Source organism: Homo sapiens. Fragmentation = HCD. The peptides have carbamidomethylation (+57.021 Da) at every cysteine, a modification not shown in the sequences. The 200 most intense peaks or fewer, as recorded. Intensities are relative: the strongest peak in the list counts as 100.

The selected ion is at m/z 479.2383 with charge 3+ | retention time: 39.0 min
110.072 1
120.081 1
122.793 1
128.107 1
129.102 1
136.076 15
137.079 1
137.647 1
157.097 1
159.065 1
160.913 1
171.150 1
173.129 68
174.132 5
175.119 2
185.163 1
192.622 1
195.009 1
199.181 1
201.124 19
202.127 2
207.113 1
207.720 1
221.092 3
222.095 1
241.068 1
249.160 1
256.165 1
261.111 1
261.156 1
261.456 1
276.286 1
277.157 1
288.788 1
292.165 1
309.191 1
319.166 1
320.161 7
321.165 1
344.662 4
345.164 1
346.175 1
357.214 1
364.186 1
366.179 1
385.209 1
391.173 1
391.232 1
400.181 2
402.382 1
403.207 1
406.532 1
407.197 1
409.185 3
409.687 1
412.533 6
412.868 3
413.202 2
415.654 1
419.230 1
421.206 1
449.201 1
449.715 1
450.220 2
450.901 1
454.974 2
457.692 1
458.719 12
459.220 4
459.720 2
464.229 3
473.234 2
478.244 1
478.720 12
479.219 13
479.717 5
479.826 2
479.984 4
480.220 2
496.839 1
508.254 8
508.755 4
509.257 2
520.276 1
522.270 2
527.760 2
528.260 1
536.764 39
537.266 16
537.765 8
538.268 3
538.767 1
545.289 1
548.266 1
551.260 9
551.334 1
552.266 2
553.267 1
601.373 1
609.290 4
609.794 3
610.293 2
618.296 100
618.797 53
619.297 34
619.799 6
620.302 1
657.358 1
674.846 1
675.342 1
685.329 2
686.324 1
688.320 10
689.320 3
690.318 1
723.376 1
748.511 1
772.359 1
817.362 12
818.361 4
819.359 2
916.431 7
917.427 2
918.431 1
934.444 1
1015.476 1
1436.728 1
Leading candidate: SLYGVVEHSGTMR
Match confidence: 0.99
PTMs: none
Chemical formula: C61H98N18O20S
Calculated mass: 1434.6925 Da
Matched intensity: 88%
From protein: Ubiquitin carboxyl-terminal hydrolase 16 (USP16, Q9Y5T5)
Residues: 743-755
Species: Homo sapiens
Precursor neutral mass: 1434.693 Da
Fragment ions: y11^2 618.296 | a2 173.129 | y11^2 M+1 618.797 | y10^2 536.764 | y11^2 M+2 619.297 | b2 201.124 | y10^2 M+1 537.266 | imm. Y 136.076 | y7 817.362 | y8^2 458.719 | y6 688.320 | y5 551.260 | y10^2 M+2 537.765 | y9^2 508.254 | int. YGV 320.161 | y8 916.431 | y11^2 M+3 619.799 | y11^3 412.533 | a2 M+1 174.132 | y8^2 M+1 459.220 | y11-18^2 609.290 | y9^2 M+1 508.755 | y7 M+1 818.361 | y6^2 344.662 | y7^2 409.185 | int. YG 221.092 | y11-18^2 M+1 609.794 | y6 M+1 689.320 | y4 464.229 | y10^2 M+3 538.268 | y11^3 M+1 412.868 | y8 M+1 917.427 | y9^2 M+2 509.257 | y5 M+1 552.266 | y7 M+2 819.359 | y1 175.119 | y7-18^2 400.181 | y11-18^2 M+2 610.293 | y8^2 M+2 459.720 | y11^3 M+2 413.202 | b2 M+1 202.127 | parent-18^3 473.234 | y10-18^2 527.760 | b3 364.186 | int. YGVV 419.230 | y10-18^2 M+1 528.260 | int. GV-28 129.102 | y8 M+2 918.431 | int. LY-28 249.160 | y6^2 M+1 345.164 | y6 M+2 690.318 | imm. Y M+1 137.079 | imm. H 110.072 | int. GVVE 385.209 | b5 520.276 | int. YGV M+1 321.165 | y5 M+2 553.267 | b4 421.206 | int. GVV 256.165 | int. GV 157.097 | y8-18^2 449.715 | b3-18 346.175 | int. VEH 366.179 | y7^2 M+1 409.687 | int. YG M+1 222.095 | int. LY 277.157